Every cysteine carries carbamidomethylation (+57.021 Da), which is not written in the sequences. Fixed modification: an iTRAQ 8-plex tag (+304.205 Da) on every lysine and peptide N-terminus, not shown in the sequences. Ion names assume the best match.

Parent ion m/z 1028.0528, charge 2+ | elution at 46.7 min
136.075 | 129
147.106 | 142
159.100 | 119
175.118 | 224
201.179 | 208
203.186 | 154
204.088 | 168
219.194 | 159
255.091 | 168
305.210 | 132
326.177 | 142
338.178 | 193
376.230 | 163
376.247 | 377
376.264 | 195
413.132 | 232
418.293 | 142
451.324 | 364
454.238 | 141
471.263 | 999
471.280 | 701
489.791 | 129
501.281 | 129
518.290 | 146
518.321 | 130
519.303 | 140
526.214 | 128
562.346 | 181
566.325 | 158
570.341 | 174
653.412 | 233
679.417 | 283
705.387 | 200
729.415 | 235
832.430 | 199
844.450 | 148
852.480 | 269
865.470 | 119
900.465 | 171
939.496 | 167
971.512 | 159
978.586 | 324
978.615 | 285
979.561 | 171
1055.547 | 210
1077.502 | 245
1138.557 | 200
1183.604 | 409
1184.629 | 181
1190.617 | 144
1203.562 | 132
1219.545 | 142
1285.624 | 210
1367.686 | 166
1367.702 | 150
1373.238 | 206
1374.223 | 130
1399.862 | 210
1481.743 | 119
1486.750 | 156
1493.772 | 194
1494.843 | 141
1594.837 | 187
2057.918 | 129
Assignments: 175.12 -> y1 +R | 978.59 -> y8 | 489.79 -> y8^2 | 1493.77 -> y13 | 376.25 -> b1 +A | 1190.62 -> b8 | 501.28 -> y4-NH3 | 136.08 -> immonium Y | 305.21 -> cleaved tag
Possible sequences: {"AWGQSQDLAYLPVFR": 0.90}
PTMs: only the fixed ones; Molecular formula: C89[13C]7H143N24[15N]O25; Theoretical neutral mass: 2054.0892 Da; Cleavages seen: 5 of 14; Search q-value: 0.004; Observed mass: 2054.091 Da; Stretches of unproven order: G3-D7, A9-F14
Looks chimeric with: GTLEFSDELANLSINAEAGDSAVPAQR/3 at m/z 1027.19, with 471.26 -> y4 | 852.48 -> b5 | 1367.70 -> b10 | 1481.74 -> b11

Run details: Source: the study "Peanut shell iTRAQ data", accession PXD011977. The sample was taken from Arachis hypogaea. Recorded for this sample: run type: fraction series; material: shell; extract: high-pH reversed-phase peptide fraction; itraq channels: mixed treatment conditions. The protein sample was treated with trypsin for digestion. Spectra were acquired on TripleTOF 5600.